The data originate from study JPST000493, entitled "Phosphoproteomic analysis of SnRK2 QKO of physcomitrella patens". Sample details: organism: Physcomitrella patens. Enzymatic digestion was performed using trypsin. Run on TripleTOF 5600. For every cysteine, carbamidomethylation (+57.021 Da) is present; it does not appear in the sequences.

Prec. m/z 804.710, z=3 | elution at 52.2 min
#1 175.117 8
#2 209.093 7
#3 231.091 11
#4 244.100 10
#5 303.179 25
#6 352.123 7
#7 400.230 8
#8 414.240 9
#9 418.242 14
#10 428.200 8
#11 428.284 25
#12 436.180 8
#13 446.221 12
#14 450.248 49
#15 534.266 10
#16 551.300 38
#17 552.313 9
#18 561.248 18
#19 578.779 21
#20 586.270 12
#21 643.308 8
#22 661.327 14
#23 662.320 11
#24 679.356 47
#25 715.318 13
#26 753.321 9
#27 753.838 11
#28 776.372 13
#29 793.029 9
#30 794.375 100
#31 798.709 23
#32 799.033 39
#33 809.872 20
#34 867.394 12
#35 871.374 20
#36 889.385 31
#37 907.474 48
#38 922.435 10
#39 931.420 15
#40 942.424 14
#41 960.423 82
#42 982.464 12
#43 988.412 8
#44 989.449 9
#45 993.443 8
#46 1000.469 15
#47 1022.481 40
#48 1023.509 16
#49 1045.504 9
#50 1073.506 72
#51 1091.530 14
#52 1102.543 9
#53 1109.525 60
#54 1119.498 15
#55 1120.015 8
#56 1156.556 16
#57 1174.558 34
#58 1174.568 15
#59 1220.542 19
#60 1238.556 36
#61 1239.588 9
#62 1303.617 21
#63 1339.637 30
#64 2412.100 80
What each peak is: {"175.117": "y1 +R", "303.179": "y2 +Q", "450.248": "y3 +F", "551.300": "y4 +T", "679.356": "y5 +Q", "794.375": "y6 +D", "907.474": "y7 +L", "1022.481": "y8 +D", "1109.525": "y9 +S", "1238.556": "y10 +E", "1339.637": "y11 +T", "414.240": "b4", "715.318": "b7 +GDE", "889.385": "b9 +SS", "960.423": "b10 +A", "1073.506": "b11 +L", "1174.558": "b12 +T", "1303.617": "b13 +E", "753.321": "b15^2+ +SD", "809.872": "b16^2+ +L", "867.394": "b17^2+ +D", "931.420": "b18^2+ +Q", "1119.498": "b21^2+ +TFQ", "534.266": "y4-NH3", "662.320": "y5-NH3", "776.372": "y6-H2O", "1091.530": "y9-H2O", "1220.542": "y10-H2O", "871.374": "b9-H2O", "942.424": "b10-H2O", "1156.556": "b12-H2O", "578.779": "b12-H2O^2+", "643.308": "b13-H2O^2+", "798.709": "precursor-H2O^3+", "799.033": "precursor-NH3^3+", "2412.100": "precursor"}
Proposed sequence: KGDLGDESSALTESDLDQTFQR
ID confidence: 99%
Monoisotopic mass: 2411.1088 Da
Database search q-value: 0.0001
Observed mass: 2411.108 Da
Order taken from the database: K1-L4, G5-E7